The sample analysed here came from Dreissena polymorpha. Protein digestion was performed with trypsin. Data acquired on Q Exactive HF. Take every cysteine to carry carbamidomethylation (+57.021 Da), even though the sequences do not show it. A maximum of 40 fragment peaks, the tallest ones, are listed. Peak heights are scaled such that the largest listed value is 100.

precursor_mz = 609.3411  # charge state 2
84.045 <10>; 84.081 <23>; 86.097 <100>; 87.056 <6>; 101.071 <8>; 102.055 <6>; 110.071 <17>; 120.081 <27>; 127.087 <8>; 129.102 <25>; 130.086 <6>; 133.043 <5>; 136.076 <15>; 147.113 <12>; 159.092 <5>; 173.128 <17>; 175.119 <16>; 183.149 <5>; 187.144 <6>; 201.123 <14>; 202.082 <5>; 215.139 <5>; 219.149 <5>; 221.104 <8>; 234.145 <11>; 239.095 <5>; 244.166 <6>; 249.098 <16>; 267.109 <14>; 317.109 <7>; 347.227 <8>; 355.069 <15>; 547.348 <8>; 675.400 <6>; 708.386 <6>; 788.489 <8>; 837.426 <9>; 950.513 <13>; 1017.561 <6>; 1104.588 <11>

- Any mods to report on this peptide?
  None to report.

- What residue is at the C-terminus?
  Lysine, symbol K.

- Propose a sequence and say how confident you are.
  ISNDLQSILSK (0.99)

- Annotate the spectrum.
  y1 147.11; y2 234.15; y3 347.23; y5 547.35; y6 675.40; y7 788.49; y9 1017.56; y10 1104.59; b2 201.12; y1-H2O 129.10; y1-NH3 130.09; a2 173.13; SN internal 202.08; SND internal 317.11; imm. Q-NH3 84.05; imm. K-NH3 84.08; imm. L/I 86.10; imm. N 87.06; imm. Q 101.07

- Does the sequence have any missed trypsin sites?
  None.